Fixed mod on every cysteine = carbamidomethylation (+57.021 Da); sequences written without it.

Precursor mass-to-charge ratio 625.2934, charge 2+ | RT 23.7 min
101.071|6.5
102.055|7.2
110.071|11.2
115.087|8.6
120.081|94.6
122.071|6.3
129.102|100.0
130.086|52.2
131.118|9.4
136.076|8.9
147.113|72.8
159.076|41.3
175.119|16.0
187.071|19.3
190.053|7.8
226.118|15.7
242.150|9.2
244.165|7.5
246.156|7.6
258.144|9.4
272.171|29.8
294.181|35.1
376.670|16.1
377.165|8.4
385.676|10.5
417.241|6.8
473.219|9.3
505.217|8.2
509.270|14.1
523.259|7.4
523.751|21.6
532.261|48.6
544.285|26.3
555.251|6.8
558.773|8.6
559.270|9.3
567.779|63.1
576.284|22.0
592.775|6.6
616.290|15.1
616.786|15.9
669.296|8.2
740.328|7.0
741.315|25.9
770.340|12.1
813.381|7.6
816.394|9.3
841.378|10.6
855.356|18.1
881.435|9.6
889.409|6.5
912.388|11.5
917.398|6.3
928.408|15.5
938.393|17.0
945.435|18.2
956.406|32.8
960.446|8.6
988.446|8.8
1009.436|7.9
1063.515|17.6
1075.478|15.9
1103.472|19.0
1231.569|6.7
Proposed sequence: DAPGREDNTFK
Probability: 0.99
Modifications: none | Molecular formula: C52H80N16O20 | Cleavages seen: 6 of 10 | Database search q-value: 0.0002 | From protein: Myelin basic protein (MBP, P02686) | Order not shown by the fragments: P3-D7
Ion assignments:
102.055	immonium E
120.081	immonium F
129.102	y(1)-H2O
130.086	y(1)-NH3
147.113	y(1)
159.076	a(2)
187.071	b(2)
226.118	internal APG
294.181	y(2)
509.270	y(4)
523.259	y(9)-H2O²⁺
523.751	y(9)-NH3²⁺
532.261	y(9)²⁺
555.251	internal PGRED
558.773	y(10)-H2O²⁺
559.270	y(10)-NH3²⁺
567.779	y(10)²⁺
616.290	precursor-H2O²⁺
616.786	precursor-H2O²⁺+i
669.296	internal PGREDN
741.315	b(7)
855.356	b(8)
928.408	a(9)
938.393	b(9)-H2O
956.406	b(9)
1063.515	y(9)
1075.478	a(10)
1103.472	b(10)

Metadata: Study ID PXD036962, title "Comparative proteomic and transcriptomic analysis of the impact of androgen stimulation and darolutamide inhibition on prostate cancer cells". Organism: Homo sapiens. Sample conditions: strain: VCaP; material: prostate cancer cell line. The proteins were cleaved with trypsin. For these measurements the instrument was Q Exactive Plus and fragmentation was done by HCD.